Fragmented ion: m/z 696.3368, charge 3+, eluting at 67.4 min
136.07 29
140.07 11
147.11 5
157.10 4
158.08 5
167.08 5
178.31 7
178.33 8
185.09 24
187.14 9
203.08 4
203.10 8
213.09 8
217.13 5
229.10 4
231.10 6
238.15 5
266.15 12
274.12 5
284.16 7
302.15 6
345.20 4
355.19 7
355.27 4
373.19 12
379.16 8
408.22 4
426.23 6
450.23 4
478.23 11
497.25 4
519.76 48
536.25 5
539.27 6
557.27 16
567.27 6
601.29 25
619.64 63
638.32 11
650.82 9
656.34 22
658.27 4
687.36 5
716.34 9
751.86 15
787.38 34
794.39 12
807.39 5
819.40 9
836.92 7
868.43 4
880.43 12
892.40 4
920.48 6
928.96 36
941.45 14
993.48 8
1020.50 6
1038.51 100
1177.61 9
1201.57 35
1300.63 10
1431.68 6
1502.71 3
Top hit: unassigned
Observed mass: 2085.989 Da

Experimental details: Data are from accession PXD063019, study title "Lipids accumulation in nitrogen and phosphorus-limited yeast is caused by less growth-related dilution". The study's record names Yarrowia lipolytica and Rhodotorula toruloides. Digestion: trypsin. Precursors were fragmented using HCD.